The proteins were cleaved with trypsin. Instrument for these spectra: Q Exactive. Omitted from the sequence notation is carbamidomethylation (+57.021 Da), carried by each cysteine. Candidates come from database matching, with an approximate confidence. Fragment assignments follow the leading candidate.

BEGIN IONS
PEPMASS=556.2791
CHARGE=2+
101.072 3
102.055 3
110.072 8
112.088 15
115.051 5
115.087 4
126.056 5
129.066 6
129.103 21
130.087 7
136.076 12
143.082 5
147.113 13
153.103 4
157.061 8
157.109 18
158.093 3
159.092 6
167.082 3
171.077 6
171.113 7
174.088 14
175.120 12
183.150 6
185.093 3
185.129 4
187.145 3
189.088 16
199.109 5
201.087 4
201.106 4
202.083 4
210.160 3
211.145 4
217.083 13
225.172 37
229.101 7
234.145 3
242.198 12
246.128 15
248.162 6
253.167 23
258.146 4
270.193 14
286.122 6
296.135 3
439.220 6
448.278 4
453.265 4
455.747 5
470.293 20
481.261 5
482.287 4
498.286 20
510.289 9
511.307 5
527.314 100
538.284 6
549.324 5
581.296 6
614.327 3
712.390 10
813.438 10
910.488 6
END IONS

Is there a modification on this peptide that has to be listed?
No modification to report.

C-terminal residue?
K (lysine).

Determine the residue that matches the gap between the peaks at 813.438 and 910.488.
Observed 97.050, residue mass 97.053, matched to proline (P).

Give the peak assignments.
[(129.103, "y1-H2O"), (174.088, "a2"), (147.113, "y1"), (136.076, "Imm-Y"), (813.438, "y7"), (712.390, "y6"), (130.087, "y1-NH3"), (910.488, "y8"), (248.162, "y2"), (455.747, "y8++"), (549.324, "y5"), (202.083, "b2"), (448.278, "y4")]

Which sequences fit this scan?
NSPTYTSLTK (probable, 90%)

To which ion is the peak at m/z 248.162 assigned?
Ion: y2. m/z: 248.162. Corresponds to the last 2 residues (TK), charge 1+.